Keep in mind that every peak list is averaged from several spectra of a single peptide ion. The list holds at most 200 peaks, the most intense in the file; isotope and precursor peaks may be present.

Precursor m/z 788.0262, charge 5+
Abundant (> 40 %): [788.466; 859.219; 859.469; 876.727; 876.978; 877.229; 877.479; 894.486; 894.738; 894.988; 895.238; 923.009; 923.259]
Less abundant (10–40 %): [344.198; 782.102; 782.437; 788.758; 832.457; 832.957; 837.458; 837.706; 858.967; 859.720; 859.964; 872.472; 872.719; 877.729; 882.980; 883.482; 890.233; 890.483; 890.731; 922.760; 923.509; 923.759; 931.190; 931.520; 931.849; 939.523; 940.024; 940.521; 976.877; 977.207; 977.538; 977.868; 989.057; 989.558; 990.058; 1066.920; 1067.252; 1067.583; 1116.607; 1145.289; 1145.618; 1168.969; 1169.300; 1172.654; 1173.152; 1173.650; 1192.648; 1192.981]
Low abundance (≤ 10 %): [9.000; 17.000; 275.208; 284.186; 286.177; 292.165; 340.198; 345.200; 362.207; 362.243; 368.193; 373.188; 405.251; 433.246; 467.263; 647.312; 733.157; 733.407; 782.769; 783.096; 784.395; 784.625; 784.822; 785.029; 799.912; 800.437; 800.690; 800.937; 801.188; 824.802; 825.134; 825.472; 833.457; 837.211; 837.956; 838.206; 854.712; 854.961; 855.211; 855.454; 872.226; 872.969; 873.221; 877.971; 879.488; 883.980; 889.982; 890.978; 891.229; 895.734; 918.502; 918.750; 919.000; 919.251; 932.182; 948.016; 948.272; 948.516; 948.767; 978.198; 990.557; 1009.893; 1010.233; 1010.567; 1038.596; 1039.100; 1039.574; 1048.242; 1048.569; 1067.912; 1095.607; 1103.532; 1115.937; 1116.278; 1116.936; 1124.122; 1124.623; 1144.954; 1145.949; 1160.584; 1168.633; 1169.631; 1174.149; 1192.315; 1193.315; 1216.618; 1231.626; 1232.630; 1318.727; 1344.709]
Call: FTIAASFGNVHGVYKPGNVVLTPTILRDSQEYVSKK
Posterior probability: 99%
Elemental formula: C180H283N47O52; Calculated monoisotopic mass: 3935.0945 Da; Share of listed intensity explained: 37%; Cleavages seen: 20 of 35; From protein: Fructose-bisphosphate aldolase class 2 (fbaA, P0AB71); Position in protein: 217-252; Organism: Escherichia coli; Order not fixed by the main ion series: F1-I3, G8-N9, G12-Y14, P23-T24, I25-V33
Assignments:
275.208: y2
362.243: y3
733.407: y12 2+
832.457: y14 2+
882.980: y15 2+
939.523: y16 2+
989.057: y17 2+
1038.596: y18 2+
1095.607: y19 2+
1124.122: y20 2+
1172.654: y21 2+
782.102: y21 3+
824.802: y22 3+
931.190: y25 3+
976.877: y26 3+
1009.893: y27 3+
1066.920: y29 3+
1115.937: y30 3+
1144.954: y31 3+
1168.633: y32 3+
362.207: b3
433.246: b4
1192.315: b33 3+
344.198: b3-H2O
405.251: a4
784.625: precursor-NH3 5+
286.177: TIA internal
368.193: PGNV internal
467.263: PGNVV internal
345.200: b3-H2O isotope
782.437: y21 3+ isotope
782.769: y21 3+ 2nd isotope
783.096: y21 3+ 3rd isotope
784.822: precursor-NH3 5+ isotope
785.029: precursor-NH3 5+ 2nd isotope
825.134: y22 3+ isotope
825.472: y22 3+ 2nd isotope
832.957: y14 2+ isotope
833.457: y14 2+ 2nd isotope
883.482: y15 2+ isotope
883.980: y15 2+ 2nd isotope
931.520: y25 3+ isotope
931.849: y25 3+ 2nd isotope
932.182: y25 3+ 3rd isotope
940.024: y16 2+ isotope
940.521: y16 2+ 2nd isotope
977.207: y26 3+ isotope
977.538: y26 3+ 2nd isotope
977.868: y26 3+ 3rd isotope
989.558: y17 2+ isotope
990.058: y17 2+ 2nd isotope
990.557: y17 2+ 3rd isotope
1010.233: y27 3+ isotope
1010.567: y27 3+ 2nd isotope
1039.100: y18 2+ isotope
1067.252: y29 3+ isotope
1067.583: y29 3+ 2nd isotope
1067.912: y29 3+ 3rd isotope
1116.278: y30 3+ isotope
1116.607: y30 3+ 2nd isotope
1116.936: y30 3+ 3rd isotope
1124.623: y20 2+ isotope
1145.289: y31 3+ isotope
1145.618: y31 3+ 2nd isotope
1145.949: y31 3+ 3rd isotope
1168.969: y32 3+ isotope
1169.300: y32 3+ 2nd isotope
1169.631: y32 3+ 3rd isotope
1173.152: y21 2+ isotope
1173.650: y21 2+ 2nd isotope
1174.149: y21 2+ 3rd isotope
1192.648: b33 3+ isotope
1192.981: b33 3+ 2nd isotope
1193.315: b33 3+ 3rd isotope

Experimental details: Sample species: Escherichia coli. Fragmentation technique: HCD.